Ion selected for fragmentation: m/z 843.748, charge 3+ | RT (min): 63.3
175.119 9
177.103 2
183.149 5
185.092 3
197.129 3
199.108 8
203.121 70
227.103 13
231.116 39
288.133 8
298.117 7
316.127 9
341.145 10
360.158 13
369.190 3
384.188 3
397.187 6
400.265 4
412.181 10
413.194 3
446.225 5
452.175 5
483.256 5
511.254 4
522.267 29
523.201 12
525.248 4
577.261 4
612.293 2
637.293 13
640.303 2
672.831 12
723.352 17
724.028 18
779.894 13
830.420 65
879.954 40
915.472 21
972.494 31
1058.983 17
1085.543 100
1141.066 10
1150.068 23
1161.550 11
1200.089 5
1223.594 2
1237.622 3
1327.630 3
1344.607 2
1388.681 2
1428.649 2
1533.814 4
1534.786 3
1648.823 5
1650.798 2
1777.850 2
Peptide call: MVEPENAVTITPLRPEDDYSPR, firm, 99%
PTMs: none
Calculated monoisotopic mass: 2528.2217 Da
Intensity explained: 80%
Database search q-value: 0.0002
Protein's organism: Mus musculus
Neutral mass: 2528.222 Da
Stretches of unproven order: M1-V2, P4-E5, P12-D17, Y19-P21
Assignments: 175.119 = y1, 185.092 = internal SP, 199.108 = internal TP, 203.121 = a2, 227.103 = internal EP, 231.116 = b2, 341.145 = internal PEN, 360.158 = b3, 412.181 = internal PENA, 511.254 = internal PENAV, 522.267 = y4, 637.293 = y5, 672.831 = y11++, 723.352 = y12++, 724.028 = y19+++, 779.894 = y13++, 830.420 = y14++, 879.954 = y15++, 915.472 = y16++, 972.494 = y17++, 1085.543 = y19++, 1141.066 = y20-H2O++, 1150.068 = y20++, 1327.630 = y11-NH3, 1533.814 = b14-H2O, 1534.786 = b14-NH3

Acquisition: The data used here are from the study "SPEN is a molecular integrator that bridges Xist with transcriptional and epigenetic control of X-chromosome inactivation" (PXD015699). The sample comes from Mus musculus. Recorded for this sample: material: nuclear extract; extract: GFP-trap immunoprecipitate. Enzyme used for proteolysis: trypsin. The mass spectrometer used was Q Exactive HF-X, with HCD as the fragmentation method.